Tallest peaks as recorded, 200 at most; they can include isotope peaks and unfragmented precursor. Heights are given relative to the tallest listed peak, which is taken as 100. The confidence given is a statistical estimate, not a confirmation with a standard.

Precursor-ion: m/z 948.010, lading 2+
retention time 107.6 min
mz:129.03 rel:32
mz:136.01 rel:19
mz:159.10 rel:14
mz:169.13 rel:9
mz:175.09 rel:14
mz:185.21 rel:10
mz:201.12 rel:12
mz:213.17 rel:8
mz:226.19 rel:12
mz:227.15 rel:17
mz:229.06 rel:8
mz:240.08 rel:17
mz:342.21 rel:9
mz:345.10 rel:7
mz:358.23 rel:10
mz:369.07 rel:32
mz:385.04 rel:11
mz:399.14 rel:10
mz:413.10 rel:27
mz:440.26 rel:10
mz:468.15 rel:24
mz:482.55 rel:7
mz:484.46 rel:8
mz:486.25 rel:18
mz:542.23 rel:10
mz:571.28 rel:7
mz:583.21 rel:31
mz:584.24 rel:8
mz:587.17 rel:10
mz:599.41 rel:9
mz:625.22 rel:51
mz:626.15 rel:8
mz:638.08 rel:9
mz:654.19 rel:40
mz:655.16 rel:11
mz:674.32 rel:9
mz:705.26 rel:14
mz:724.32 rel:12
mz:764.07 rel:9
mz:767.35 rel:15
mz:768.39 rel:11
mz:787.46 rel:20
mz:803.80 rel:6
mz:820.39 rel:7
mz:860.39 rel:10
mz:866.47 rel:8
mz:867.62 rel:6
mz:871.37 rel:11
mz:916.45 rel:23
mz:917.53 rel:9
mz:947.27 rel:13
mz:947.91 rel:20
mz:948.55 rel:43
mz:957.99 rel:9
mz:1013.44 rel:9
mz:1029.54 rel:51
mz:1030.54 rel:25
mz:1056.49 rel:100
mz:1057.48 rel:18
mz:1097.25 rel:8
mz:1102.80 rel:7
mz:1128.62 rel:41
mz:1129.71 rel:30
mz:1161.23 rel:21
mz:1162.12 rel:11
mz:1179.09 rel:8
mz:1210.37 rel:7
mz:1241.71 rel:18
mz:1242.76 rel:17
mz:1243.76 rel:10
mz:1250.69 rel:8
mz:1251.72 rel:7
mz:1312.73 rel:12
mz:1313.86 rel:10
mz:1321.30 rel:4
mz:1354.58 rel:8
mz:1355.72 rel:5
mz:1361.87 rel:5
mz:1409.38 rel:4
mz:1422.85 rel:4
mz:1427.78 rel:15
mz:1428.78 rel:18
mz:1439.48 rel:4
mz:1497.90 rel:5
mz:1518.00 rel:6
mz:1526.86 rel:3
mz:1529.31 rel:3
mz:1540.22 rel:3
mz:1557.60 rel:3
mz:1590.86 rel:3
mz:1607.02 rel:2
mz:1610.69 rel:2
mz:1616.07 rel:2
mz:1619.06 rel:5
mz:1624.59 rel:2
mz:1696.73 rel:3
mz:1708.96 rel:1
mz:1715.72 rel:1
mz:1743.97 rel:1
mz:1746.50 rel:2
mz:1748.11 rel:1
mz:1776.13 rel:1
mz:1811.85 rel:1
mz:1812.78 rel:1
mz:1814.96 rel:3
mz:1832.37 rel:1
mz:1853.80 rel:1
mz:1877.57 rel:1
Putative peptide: (pyro)-QQEVDALVLELEELKR (secure, 99%)
Mods: cyclisation to pyroglutamate on the N-terminus; Molecular formula: C83H139N21O29; Matched intensity: 38%; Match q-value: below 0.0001; Neutral mass: 1894.005 Da; Stretches of unproven order: Q1-Q2, E12-K15
Peak labels: 1029.54 is y8; 1128.62 is y9; 654.19 is b6; 369.07 is b3; 583.21 is b5; 1129.71 is y9 isotope; 1030.54 is y8 isotope; 468.15 is b4; 916.45 is y7; 787.46 is y6; 1241.71 is y10; 1242.76 is y10 isotope; 240.08 is b2; 767.35 is b7; 1427.78 is y12; 175.09 is y1; 1312.73 is y11; 655.16 is b6 isotope; 440.26 is a4; 1313.86 is y11 isotope; 399.14 is y3-NH3; 674.32 is y5; 917.53 is y7 isotope; 764.07 is y13 2+; 584.24 is b5 isotope; 866.47 is b8; 1526.86 is y13

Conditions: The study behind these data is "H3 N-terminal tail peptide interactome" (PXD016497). The analysed material came from Xenopus laevis. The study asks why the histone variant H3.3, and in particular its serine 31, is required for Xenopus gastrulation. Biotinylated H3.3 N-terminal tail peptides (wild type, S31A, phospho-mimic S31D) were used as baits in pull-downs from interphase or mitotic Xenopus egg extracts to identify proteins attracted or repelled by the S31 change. Experimental condition: material: egg extract; extract: biotinylated H3.3 N-terminal tail peptide pull-down, streptavidin beads. Protein digestion was performed with trypsin. Fragment spectra were generated by HCD and measured on Orbitrap Fusion. The fragment scans are low resolution (about ±0.5 m/z).